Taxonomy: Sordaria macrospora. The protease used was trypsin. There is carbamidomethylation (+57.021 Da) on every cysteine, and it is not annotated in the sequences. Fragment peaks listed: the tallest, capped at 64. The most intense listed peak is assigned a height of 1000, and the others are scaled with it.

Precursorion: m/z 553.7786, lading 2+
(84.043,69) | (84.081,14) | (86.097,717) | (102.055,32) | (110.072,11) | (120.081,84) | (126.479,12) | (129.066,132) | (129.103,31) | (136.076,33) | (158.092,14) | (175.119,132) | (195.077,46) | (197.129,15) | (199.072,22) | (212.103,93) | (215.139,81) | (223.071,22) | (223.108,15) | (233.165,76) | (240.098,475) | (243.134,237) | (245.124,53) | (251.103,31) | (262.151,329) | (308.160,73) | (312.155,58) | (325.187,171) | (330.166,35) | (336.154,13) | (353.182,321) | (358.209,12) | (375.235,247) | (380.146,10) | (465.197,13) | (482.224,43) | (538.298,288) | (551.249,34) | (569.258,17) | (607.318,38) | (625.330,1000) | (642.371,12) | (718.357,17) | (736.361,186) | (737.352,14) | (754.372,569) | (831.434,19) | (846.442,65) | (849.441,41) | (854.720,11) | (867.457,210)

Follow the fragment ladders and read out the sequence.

Since the precursor at m/z 553.7786 has charge 2+, its neutral mass is 1105.543 Da.

y fragments, read from the C-terminus, starting with one water and one proton (19.018):
y1 175.119: +156.101 = R
y2 262.151: +87.032 = S
y3 375.235: +113.084 = L/I
y4 538.298: +163.063 = Y
y5 625.330: +87.032 = S
y6 754.372: +129.042 = E
y7 867.457: +113.085 = L/I
Remainder from the last y ion to MH+: 239.09 = a gap, not read here

b series read N-terminus first; origin at a proton (1.007):
b ion 240.098: +239.091 = a gap, not read here
b ion 353.182: +113.084 = L/I
b ion 482.224: +129.042 = E
b ion 569.258: +87.034 = S

Putting the steps together: <gap 239.091>LESYLSR. This is not a full sequence. Mass does not tell L from I, so L stands for either.

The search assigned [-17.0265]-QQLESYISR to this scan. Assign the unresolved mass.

239.091 Da is [-17.0265]-QQ, whose residues add up to 239.091.
The whole peptide comes to 1105.540 Da, against 1105.543 measured.

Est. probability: 99%
Peak identities: 84.04 [a1] | 86.10 [imm L/I] | 102.06 [imm E] | 136.08 [imm Y] | 158.09 [y1-NH3] | 175.12 [y1] | 212.10 [a2] | 215.14 [internal LE-CO] | 223.07 [b2-NH3] | 223.11 [internal SY-CO] | 240.10 [b2] | 243.13 [internal LE] | 245.12 [y2-NH3] | 251.10 [internal SY] | 262.15 [y2] | 312.16 [internal LES-H2O] | 325.19 [a3] | 330.17 [internal LES] | 336.15 [b3-NH3] | 353.18 [b3] | 358.21 [y3-NH3] | 375.24 [y3] | 380.15 [internal ESY] | 465.20 [b4-NH3] | 482.22 [b4] | 538.30 [y4] | 551.25 [b5-H2O] | 569.26 [b5] | 607.32 [y5-H2O] | 625.33 [y5] | 736.36 [y6-H2O] | 737.35 [y6-NH3] | 754.37 [y6] | 849.44 [y7-H2O] | 867.46 [y7]